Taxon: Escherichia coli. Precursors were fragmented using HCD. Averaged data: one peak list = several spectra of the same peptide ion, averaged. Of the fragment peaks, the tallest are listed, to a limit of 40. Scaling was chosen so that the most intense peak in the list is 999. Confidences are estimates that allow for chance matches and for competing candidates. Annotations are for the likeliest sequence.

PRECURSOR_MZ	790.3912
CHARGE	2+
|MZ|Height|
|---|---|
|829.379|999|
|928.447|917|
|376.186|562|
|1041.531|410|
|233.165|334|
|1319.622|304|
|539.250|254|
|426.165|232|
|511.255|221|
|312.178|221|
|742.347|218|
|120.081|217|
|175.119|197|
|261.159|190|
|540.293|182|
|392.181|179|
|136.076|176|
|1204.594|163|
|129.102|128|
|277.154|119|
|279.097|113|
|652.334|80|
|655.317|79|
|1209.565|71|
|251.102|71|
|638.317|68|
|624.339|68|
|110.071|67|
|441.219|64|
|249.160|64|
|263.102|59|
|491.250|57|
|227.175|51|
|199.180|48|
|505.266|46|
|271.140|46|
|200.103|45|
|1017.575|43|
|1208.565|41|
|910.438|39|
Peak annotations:
| m/z | ion |
|---|---|
| 110.07 | imm(H) |
| 120.08 | imm(F) |
| 136.08 | imm(Y) |
| 175.12 | y1 |
| 233.17 | a2 |
| 249.16 | internal-YL-CO |
| 251.10 | internal-DY-CO |
| 261.16 | b2 |
| 263.10 | internal-FD |
| 277.15 | internal-YL |
| 279.10 | internal-DY |
| 312.18 | y2 |
| 376.19 | b3 |
| 392.18 | internal-DYL |
| 426.17 | internal-FDY |
| 441.22 | y3 |
| 491.25 | internal-DYLV |
| 511.26 | a4 |
| 539.25 | b4 |
| 540.29 | y4 |
| 624.34 | a5 |
| 652.33 | b5 |
| 655.32 | y5 |
| 742.35 | y6 |
| 829.38 | y7 |
| 910.44 | y8-H2O |
| 928.45 | y8 |
| 1041.53 | y9 |
| 1204.59 | y10 |
| 1319.62 | y11 |
Peptide matches:
1. IFDYLVSSDVEHR | firm, 99%
Elemental formula: C71H106N18O23
Monoisotopic mass: 1578.7678 Da
Backbone bonds with an ion: 11 of 12
From protein: Beta-1,6-galactofuranosyltransferase WbbI (wbbI, P37749)
Taxon: Escherichia coli